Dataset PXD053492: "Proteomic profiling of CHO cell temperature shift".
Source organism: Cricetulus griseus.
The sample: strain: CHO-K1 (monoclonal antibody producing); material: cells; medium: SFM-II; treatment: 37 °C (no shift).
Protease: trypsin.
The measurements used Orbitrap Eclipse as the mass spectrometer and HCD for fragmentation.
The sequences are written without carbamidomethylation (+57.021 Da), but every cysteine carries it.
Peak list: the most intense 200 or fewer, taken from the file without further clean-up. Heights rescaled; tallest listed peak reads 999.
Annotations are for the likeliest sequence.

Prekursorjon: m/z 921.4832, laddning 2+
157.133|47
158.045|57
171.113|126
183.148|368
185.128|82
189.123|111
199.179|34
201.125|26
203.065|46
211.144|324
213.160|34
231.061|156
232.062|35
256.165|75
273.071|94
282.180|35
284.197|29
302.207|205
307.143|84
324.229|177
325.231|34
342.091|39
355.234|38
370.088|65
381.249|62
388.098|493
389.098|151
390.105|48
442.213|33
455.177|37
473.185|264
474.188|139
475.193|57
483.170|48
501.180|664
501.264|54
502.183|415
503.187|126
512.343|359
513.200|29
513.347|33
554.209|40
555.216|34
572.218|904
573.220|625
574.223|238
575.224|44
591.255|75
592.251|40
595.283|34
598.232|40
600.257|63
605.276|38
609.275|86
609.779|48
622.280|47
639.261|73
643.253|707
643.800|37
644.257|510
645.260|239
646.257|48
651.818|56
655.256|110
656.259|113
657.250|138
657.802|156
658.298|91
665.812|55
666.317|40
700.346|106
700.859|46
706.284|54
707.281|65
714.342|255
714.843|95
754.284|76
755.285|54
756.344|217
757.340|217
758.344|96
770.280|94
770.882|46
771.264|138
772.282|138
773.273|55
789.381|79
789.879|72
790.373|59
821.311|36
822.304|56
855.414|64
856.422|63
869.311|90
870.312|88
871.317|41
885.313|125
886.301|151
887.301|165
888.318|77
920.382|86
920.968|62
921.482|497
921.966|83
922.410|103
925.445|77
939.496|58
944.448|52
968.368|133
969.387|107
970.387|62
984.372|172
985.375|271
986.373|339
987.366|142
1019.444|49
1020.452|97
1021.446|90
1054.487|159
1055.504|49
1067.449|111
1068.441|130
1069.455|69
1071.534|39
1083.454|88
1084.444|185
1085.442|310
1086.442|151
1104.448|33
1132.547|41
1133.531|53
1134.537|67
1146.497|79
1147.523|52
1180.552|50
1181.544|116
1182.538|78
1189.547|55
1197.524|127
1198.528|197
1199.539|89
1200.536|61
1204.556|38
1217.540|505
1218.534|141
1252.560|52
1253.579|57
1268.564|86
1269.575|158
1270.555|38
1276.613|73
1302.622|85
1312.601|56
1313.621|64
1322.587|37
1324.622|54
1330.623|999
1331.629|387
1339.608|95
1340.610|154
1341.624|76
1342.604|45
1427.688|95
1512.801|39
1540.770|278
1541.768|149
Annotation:
y2	189.123
y3	302.207
y5	512.343
b2	185.128
b9	925.445
b10	1054.487
b11	1217.540
b11++	609.275
b12	1330.623
b12++	665.812
b13	1427.688
b13++	714.342
b14	1540.770
b14++	770.882
y2-H2O	171.113
y3-H2O	284.197
b12-H2O	1312.601
a2	157.133
a11	1189.547
a12	1302.622
parent++	921.482
internal LPI	324.229
internal PILG	381.249
internal LPI M+1	325.231
y5 M+1	513.347
b11++ M+1	609.779
b12++ M+1	666.317
b13++ M+1	714.843
b11 M+1	1218.534
b12 M+1	1331.629
b14 M+1	1541.768
Ranked matches:
  IASDSSLNHEYLPILGL - 99%
Molecular formula: C83H132N20O27
Theoretical neutral mass: 1840.9571 Da
Mass error: -2.8 ppm
Cleavages seen: 8 of 16
Source protein: Aspartate aminotransferase (Got1, G3GZZ0)
Protein positions: 61-77
Protein's organism: Cricetulus griseus
Neutral mass: 1840.952 Da
Residues the ladder does not order: I1-A2, S3-H9, G16-L17